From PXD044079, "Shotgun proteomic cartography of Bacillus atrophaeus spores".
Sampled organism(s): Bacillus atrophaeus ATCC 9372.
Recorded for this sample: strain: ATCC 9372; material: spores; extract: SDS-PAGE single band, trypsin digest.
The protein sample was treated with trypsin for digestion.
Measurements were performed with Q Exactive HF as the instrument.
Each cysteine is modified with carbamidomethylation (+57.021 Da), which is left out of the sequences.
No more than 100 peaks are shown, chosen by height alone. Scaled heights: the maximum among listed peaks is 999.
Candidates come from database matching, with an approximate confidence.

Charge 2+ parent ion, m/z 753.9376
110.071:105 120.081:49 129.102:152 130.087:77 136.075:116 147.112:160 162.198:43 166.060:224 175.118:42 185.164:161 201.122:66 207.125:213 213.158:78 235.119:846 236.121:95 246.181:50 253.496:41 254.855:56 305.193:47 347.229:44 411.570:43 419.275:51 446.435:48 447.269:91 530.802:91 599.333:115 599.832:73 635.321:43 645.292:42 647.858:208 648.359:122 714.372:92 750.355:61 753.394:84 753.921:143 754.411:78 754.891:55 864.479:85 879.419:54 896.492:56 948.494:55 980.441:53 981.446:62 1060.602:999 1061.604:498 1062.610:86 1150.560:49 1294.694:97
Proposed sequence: VLPHPVFQELTVK
Conf.: very strong, 99%
Molecular formula: C72H115N17O18
Calculated mass: 1505.8606 Da
Precursor error: +0.0 ppm
Cleavages seen: 7 of 12
Observed mass: 1505.861 Da
Residues the ladder does not order: V1-L2, P5-V6, F7-L10
Explained peaks: 1060.60 y9+; 235.12 internal-PH; 1061.60 y9+ M+1; 207.13 internal-PH-CO; 647.86 y11++; 185.16 a2+; 147.11 y1+; 129.10 y1-H2O+; 648.36 y11++ M+1; 599.33 y10++; 110.07 imm(H); 236.12 internal-PH M+1; 447.27 b4+; 530.80 y9++; 1062.61 y9+ M+2; 864.48 y7+; 213.16 b2+; 130.09 y1-NH3+; 599.83 y10++ M+1; 201.12 internal-TV; 419.28 a4+; 246.18 y2+; 120.08 imm(F); 347.23 y3+